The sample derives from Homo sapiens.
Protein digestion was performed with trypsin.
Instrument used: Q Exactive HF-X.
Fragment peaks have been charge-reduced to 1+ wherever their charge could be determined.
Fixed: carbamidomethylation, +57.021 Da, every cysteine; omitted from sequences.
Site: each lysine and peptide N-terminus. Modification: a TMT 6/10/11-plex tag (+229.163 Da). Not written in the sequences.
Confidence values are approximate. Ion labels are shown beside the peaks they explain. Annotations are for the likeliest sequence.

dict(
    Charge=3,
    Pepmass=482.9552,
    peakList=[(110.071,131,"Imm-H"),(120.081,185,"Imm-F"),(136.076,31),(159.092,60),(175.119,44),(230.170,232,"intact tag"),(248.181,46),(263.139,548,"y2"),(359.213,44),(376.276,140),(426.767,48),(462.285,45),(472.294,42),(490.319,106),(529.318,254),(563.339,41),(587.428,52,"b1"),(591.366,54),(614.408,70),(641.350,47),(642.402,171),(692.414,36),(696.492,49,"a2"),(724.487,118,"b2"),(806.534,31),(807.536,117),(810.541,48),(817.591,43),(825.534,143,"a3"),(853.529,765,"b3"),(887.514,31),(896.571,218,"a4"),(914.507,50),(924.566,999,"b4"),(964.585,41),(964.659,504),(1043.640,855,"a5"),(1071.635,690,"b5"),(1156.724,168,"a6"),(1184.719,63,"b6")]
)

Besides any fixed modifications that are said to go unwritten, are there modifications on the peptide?
The answer is no.

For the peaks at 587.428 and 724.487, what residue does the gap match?
The peaks are 137.059 apart, matching histidine (H) with residue mass 137.059.

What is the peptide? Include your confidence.
KHEAFLPF [98%]